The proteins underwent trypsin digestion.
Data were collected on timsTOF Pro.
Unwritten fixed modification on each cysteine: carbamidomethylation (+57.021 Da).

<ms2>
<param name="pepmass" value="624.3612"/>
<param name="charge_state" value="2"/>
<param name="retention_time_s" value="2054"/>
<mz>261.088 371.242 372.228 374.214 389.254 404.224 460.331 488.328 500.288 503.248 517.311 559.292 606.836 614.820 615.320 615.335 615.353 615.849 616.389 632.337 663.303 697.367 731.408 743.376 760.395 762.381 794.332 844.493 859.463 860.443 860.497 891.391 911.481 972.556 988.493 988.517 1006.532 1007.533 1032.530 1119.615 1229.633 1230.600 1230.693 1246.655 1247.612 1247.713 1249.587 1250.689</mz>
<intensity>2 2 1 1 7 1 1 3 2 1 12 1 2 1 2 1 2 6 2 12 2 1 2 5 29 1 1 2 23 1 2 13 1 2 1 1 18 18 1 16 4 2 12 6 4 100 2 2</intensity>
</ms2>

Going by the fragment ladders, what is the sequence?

Precursor m/z = 624.3612, charge = 2+, neutral mass = 1246.708 Da.

With water plus a proton (19.018) as the starting point, the y ladder from the C-terminus reads:
y ion 404.224: +385.206 = a gap (residues unknown)
y ion 517.311: +113.087 = L/I
y ion 632.337: +115.026 = D
y ion 760.395: +128.058 = Q
y ion 859.463: +99.068 = V
y ion 1006.532: +147.069 = F
y ion 1119.615: +113.083 = L/I
Subtracting the last y ion from MH+: 128.10 = K

b series (read from the N-terminus; start 1.007, a proton):
b ion 389.254: +388.247 = a gap (residues unknown)
b ion 488.328: +99.074 = V
b ion 731.408: +243.080 = a gap that may be D + Q, or E + N (this step gives no order)
b ion 844.493: +113.085 = L/I
b ion 972.556: +128.063 = Q
MH+ minus water minus the last b ion: 257.15 = a gap that may be E + K, or R + T (this step gives no order)

So far the sequence reads KLFVQDLQ<gap 257.15>, with masses in place of the unread parts. I and L are not distinguished.

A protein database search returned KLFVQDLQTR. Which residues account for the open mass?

257.15 Da is TR, whose residues add up to 257.149.
Total: 1246.703 Da calculated, 1246.708 Da from the precursor.

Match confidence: 99%
Assigned peaks:
b3-H2O 371.242
b3-NH3 372.228
b3 389.254
y3 404.224
a4 460.331
b4 488.328
y4-NH3 500.288
y4 517.311
prec-H2O(2+) 615.353
prec-NH3(2+) 615.849
y5 632.337
b6 731.408
y6-NH3 743.376
y6 760.395
b7 844.493
y7 859.463
b8 972.556
y8-H2O 988.517
y8 1006.532
y8 iso1 1007.533
y9 1119.615
prec 1247.713